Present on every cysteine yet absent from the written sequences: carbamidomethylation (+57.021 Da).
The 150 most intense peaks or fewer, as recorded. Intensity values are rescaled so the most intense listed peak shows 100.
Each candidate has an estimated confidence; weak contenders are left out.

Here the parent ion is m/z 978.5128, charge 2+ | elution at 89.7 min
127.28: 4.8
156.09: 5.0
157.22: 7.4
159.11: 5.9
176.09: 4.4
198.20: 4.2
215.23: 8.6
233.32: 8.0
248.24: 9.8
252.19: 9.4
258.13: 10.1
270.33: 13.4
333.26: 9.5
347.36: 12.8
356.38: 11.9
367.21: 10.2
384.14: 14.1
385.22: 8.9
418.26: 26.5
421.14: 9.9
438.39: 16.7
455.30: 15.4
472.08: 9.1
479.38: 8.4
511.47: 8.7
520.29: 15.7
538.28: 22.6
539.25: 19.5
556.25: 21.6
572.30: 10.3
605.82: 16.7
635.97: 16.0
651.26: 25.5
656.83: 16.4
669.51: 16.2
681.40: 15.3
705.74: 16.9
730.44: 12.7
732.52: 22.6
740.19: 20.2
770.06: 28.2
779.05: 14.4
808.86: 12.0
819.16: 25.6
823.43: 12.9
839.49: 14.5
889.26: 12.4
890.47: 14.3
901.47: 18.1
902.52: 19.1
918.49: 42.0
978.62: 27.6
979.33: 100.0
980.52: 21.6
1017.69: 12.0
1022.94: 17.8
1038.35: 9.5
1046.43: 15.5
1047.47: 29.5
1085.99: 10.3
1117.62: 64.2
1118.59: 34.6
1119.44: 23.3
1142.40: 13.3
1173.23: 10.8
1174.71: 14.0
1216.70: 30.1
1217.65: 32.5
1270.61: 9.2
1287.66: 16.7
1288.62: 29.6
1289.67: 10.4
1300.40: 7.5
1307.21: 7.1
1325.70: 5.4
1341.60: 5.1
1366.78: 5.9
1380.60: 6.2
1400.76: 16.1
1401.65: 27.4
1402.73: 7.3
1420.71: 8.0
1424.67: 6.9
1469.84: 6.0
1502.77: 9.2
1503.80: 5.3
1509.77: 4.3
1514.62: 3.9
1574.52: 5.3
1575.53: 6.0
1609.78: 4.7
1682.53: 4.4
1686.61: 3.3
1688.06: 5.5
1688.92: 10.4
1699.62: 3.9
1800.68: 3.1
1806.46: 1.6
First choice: (ac)-VQNATLAVANITNADAATR 0.80; something else 0.20
Labelled peaks:
- 1117.62: y11
- 1118.59: y11+i
- 1216.70: y12
- 418.26: y4
- 819.16: y8
- 651.26: b6-H2O
- 538.28: b5-H2O
- 556.25: b5
- 740.19: b7
- 438.39: b4-NH3
- 1287.66: y13
- 669.51: b6
- 1400.76: y14
- 1046.43: y10
- 455.30: b4
- 839.49: b8
- 384.14: b3
- 270.33: b2
- 347.36: y3
- 356.38: a3
- 367.21: b3-NH3
- 258.13: y2-H2O
- 252.19: b2-H2O
- 1270.61: y13-NH3
- 157.22: y1-H2O
- 1609.78: b16

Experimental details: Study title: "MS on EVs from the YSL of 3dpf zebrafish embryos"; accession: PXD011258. Sample: Danio rerio. Sample details: material: extracellular vesicles. The peptides come from proteins digested with trypsin. Fragmentation was carried out by HCD, with LTQ Orbitrap as the instrument. Fragment m/z values are accurate only to about 0.5.